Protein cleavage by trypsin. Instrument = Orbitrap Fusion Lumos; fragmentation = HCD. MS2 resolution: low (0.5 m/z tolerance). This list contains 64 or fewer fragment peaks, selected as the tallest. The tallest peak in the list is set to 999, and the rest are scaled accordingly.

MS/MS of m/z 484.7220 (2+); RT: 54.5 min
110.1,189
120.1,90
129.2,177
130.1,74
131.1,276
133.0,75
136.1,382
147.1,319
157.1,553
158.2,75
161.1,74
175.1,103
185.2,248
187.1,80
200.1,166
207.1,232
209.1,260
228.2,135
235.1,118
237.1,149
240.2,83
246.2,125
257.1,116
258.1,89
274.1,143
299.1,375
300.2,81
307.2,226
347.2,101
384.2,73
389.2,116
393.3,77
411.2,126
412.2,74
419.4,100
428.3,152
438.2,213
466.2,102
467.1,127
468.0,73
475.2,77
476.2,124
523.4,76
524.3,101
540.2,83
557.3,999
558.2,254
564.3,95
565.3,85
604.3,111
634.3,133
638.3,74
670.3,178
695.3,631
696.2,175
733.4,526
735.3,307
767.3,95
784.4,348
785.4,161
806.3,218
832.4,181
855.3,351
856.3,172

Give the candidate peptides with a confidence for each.
  LC(+57.02)GSIMC(+57.02)K [almost certain, 99%]

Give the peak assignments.
695.3 is y6 | 855.3 is y7 | 147.1 is y1 | 307.2 is y2 | 438.2 is y3 | 696.2 is y6 iso1 | 856.3 is y7 iso1 | 428.3 is y7++ | 274.1 is b2 | 634.3 is a6 | 246.2 is a2 | 638.3 is y5

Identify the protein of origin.
Rabenosyn-5 (Rbsn, Q80Y56), residues 180 to 187.

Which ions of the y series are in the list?
y1, y2, y3, y5, y6 and y7.

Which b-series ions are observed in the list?
b2.